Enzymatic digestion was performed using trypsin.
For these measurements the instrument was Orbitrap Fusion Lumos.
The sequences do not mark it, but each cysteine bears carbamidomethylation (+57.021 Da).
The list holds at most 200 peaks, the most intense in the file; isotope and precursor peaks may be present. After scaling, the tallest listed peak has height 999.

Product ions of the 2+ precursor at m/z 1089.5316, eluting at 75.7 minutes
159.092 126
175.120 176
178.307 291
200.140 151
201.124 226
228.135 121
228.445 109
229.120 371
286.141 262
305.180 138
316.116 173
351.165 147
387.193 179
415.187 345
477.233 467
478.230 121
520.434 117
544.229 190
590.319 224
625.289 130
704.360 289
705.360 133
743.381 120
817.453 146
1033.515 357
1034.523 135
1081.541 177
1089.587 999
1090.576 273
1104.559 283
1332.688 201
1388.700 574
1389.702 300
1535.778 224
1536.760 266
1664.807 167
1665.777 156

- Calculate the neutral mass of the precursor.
  2177.049 Da, i.e. (m/z − 1.00728) × 2.

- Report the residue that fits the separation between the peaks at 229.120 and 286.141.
  The spacing of 57.021 matches glycine (G), whose residue mass is 57.021.

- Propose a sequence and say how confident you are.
  VEGEVEFGGGLASELNIGDGTK [90%]

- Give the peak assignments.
  y3+ at 305.180; y5+ at 477.233; y6+ at 590.319; y7+ at 704.360; y8+ at 817.453; y10+ at 1033.515; y11+ at 1104.559; y15+ at 1388.700; y16+ at 1535.778; y17+ at 1664.807; b2+ at 229.120; b3+ at 286.141; b4+ at 415.187; b6-H2O+ at 625.289; a2+ at 201.124; internal-LN-CO at 200.140; internal-LN at 228.135; internal-EGE at 316.116; y7+ M+1 at 705.360; y10+ M+1 at 1034.523; y15+ M+1 at 1389.702

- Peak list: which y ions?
  y3, y5, y6, y7, y8, y10, y11, y15, y16 and y17.

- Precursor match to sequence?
  Taking 1089.5317 as the calculated m/z, the error equals -0.1 ppm.